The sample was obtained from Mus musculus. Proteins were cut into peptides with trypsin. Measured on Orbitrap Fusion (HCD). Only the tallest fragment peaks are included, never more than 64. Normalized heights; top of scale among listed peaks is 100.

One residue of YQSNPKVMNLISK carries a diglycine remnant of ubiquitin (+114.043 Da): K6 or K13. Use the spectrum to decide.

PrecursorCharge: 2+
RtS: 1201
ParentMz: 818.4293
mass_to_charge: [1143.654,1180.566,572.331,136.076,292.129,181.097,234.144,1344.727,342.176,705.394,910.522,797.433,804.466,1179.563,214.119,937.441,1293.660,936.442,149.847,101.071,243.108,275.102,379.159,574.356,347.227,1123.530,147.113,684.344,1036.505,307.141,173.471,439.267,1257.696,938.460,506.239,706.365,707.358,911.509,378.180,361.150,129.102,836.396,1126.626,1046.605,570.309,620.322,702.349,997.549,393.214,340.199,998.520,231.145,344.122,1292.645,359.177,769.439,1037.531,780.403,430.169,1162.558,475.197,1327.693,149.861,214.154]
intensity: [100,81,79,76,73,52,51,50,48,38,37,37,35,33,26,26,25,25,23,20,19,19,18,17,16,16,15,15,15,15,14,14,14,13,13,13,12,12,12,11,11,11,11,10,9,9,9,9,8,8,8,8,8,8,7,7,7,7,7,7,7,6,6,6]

K6 is the modified position, so the peptide reads YQSNPK[GG]VMNLISK. It is K6, and not K13, that fits y2 at 234.144, y6 at 705.394 and y7 at 804.466.

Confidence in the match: near certain, 99%
Explained peaks: 101.071 imm(Q), 129.102 y1-H2O, 136.076 imm(Y), 147.113 y1, 234.144 y2, 275.102 b2-NH3, 292.129 b2, 340.199 PK[GG] internal, 347.227 y3, 359.177 MNL internal, 361.150 b3-H2O, 379.159 b3, 439.267 PK[GG]V internal, 475.197 b4-H2O, 570.309 PK[GG]VM internal, 572.331 y9²⁺, 574.356 y5, 684.344 PK[GG]VMN internal, 705.394 y6, 797.433 PK[GG]VMNL internal, 804.466 y7, 1046.605 y8, 1126.626 y9-NH3, 1143.654 y9, 1257.696 y10, 1327.693 y11-NH3, 1344.727 y11
Apparently also in the isolation window: VNQIGSVTESLQAC[Carbamidomethyl]K, 2+, precursor 817.41. Ions: 214.119 b2, 307.141 y2, 342.176 b3, 378.180 y3, 506.239 y4, 936.442 y8, 1179.563 y11, 1292.645 y12